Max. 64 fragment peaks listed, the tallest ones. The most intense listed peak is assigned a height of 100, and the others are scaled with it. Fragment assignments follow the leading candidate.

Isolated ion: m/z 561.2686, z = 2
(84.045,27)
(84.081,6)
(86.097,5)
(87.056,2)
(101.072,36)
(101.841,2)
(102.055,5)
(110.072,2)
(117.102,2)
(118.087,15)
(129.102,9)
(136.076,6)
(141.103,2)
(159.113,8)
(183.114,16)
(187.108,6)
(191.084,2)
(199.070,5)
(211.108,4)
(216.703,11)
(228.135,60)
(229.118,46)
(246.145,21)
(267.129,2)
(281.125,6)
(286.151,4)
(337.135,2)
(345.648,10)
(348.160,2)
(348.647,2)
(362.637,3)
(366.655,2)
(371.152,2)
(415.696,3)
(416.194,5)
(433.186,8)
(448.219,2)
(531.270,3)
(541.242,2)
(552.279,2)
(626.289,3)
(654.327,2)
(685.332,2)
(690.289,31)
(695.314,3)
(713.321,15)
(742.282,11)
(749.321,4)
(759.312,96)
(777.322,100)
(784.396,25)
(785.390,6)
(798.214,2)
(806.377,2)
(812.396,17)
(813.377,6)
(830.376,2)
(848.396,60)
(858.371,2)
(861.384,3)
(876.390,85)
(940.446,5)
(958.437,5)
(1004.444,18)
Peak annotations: y1 +V = 118.087, y2 +Q = 246.145, b2 +RE = 286.151, b3 +M[Oxidation] = 433.186, b4++ +Q = 281.125, b5 +E = 690.289, b5++ = 345.648, b6 +S = 777.322, b7 +V = 876.390, b8 +Q = 1004.444, y2-H2O = 228.135, y2-NH3 = 229.118, b5-CH4SO = 626.289, b5-NH3++ = 337.135, b6-CH4SO = 713.321, b6-H2O = 759.312, b7-CH4SO = 812.396, b7-H2O = 858.371, b8-CH4SO = 940.446, a6 = 749.321, a7 = 848.396, int SV-CO = 159.113, int SV = 187.108, imm(E-H2O) = 84.045, imm(Q) = 101.072, imm(E) = 102.055
Shortlist: {"REM[Oxidation]QESVQV": 0.99}
Mods: oxidation on M3
Formula: C44H76N14O18S
Monoisotopic mass: 1120.5183 Da
Precursor error: +3.9 ppm
Bond coverage: 7 of 8
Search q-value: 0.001
Protein: Axin-1 (AXIN1, O15169)
Protein positions: 354-362
Precursor neutral mass: 1120.523 Da
Order not fixed by the main ion series: R1-E2

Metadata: The sample material stems from Homo sapiens. Recorded for this sample: extract: MHC class I immunoprecipitated peptides. The experiment did not involve protease digestion of the sample. Mass spectrometer: orbitrap.